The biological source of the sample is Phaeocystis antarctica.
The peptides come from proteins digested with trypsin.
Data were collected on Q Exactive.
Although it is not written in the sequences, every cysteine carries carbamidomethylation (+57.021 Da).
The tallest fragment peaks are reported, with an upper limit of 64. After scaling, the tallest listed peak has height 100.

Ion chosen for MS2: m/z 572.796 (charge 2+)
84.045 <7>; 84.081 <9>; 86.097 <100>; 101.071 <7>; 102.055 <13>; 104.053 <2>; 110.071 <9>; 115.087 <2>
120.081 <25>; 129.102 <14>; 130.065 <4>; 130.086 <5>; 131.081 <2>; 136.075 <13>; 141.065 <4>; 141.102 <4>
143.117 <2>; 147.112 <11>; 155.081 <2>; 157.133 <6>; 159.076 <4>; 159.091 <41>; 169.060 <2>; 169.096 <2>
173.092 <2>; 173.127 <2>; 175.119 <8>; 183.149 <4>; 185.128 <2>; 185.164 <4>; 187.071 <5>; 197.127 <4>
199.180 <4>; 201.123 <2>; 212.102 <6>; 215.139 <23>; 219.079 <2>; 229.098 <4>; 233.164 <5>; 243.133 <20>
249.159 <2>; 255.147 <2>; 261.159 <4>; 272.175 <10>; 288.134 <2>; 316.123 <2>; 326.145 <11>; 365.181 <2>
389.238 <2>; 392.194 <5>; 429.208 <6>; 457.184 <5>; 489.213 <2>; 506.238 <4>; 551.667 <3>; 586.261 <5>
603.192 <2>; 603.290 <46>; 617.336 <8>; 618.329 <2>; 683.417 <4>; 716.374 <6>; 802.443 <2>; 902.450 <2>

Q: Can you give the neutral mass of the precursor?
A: 1143.577 Da, which is the difference m/z − 1.00728 multiplied by 2.

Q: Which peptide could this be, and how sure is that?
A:
* IEWIPNNMK, secure

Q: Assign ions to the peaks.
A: [(84.045, "imm. E-H2O"), (84.081, "imm. K-NH3"), (86.097, "imm. L/I"), (102.055, "imm. E"), (104.053, "imm. M"), (129.102, "y1-H2O"), (130.086, "y1-NH3"), (147.112, "y1"), (159.091, "imm. W"), (212.102, "internal PN"), (215.139, "a2"), (243.133, "b2"), (326.145, "internal PNN"), (392.194, "y3"), (429.208, "b3"), (457.184, "internal PNNM"), (489.213, "y4-NH3"), (506.238, "y4"), (586.261, "y5-NH3"), (603.290, "y5"), (716.374, "y6"), (902.450, "y7")]

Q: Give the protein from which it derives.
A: Tubulin beta chain (PANT1444_LOCUS3371, A0A7S0E3J5), residues 342 to 350.

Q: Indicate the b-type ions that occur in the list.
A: b2 and b3.

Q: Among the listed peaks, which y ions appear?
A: y1, y3, y4, y5, y6 and y7.